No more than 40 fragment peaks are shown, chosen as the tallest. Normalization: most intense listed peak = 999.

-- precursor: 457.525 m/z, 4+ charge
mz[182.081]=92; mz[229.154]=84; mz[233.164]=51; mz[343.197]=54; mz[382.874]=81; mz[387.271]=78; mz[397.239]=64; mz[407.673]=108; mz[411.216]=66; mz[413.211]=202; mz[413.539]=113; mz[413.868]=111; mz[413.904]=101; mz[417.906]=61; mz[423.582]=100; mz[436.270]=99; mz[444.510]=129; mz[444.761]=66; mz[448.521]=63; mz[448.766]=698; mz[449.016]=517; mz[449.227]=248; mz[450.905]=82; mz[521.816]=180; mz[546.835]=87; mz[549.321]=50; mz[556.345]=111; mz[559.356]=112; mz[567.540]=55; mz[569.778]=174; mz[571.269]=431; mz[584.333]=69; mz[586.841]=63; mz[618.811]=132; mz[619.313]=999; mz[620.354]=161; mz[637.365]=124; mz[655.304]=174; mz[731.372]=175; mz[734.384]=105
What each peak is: y3+ +VRL = 387.271, y5+ +TA = 559.356, y10++ = 586.841, y11++ +T = 637.365, b9+++ = 343.197, b11+++ +IQ = 423.582
Proposed peptide: KKPTVTSREIQTAVRL (fairly confident)
PTMs: none | Formula: C79H143N25O24 | Matched intensity: 8% | Bonds covered: 5 of 15 | Specificity: one end was not made by the enzyme | Order taken from the database: K1-V5, S7-E9, I10-Q11, T12-A13, V14-L16

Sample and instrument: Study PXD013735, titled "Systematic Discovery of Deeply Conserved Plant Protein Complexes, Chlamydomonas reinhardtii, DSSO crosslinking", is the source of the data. Taxonomy: Chlamydomonas reinhardtii. Co-fractionation and crosslinking mass spectrometry to discover conserved protein complexes in Chlamydomonas reinhardtii. A native cell extract was separated by size exclusion chromatography. Each fraction was crosslinked with DSSO and digested with trypsin or chymotrypsin, and each digest was run twice. Sample conditions: run type: fraction series; strain: UTEX 90; material: whole-cell native extract; treatment: DSSO crosslinking (0.5 mM, 1 hour); extract: size exclusion chromatography fraction of native extract; fraction: SEC fraction 16. Peptides were generated by digestion with chymotrypsin. Fragmentation was carried out by CID, with Orbitrap Fusion Lumos as the instrument.